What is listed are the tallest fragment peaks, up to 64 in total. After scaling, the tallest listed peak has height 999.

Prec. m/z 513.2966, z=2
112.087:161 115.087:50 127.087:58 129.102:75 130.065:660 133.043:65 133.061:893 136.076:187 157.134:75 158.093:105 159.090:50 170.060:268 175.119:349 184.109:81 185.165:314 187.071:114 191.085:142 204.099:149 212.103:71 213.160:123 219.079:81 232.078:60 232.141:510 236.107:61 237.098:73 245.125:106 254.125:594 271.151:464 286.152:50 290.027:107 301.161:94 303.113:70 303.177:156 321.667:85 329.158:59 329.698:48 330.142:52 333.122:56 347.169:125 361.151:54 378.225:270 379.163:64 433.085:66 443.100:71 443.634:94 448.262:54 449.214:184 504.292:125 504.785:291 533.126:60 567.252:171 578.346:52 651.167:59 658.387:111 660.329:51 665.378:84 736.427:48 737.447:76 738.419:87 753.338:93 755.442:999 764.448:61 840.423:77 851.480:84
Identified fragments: 175.119 -> y1 +R | 658.387 -> y6 | 329.698 -> y6++ | 755.442 -> y7 +P | 378.225 -> y7++ | 271.151 -> b2 +NR | 578.346 -> b5 +PPI | 665.378 -> b6 +S | 764.448 -> b7 +V | 851.480 -> b8 +S | 158.093 -> y1-NH3 | 245.125 -> y2-NH3 | 738.419 -> y7-NH3 | 254.125 -> b2-NH3 | 504.292 -> p-H2O++ | 504.785 -> p-NH3++ | 112.087 -> imm R-NH3
Putative peptide: NRPPISVSR
Probability correct: 99%
Runners-up: nothing close
PTMs: none
Formula: C43H76N16O13
Calculated monoisotopic mass: 1024.5778 Da
Error: +0.8 ppm
Share of listed intensity explained: 39%
Bond coverage: 6 of 8
From protein: Large ribosomal subunit protein eL18 (RpL18, Q5UAS1)
Termini: one end was not made by the enzyme
Order not fixed by the main ion series: N1-R2, P4-I5

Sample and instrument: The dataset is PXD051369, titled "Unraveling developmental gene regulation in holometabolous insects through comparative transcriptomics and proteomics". The specimen is from Bombyx mori. Recorded for this sample: material: whole animal; time: egg, freshly laid (white); stage: egg. Enzymatic digestion was performed using trypsin. Which instrument and fragmentation? Orbitrap Exploris 480 and HCD.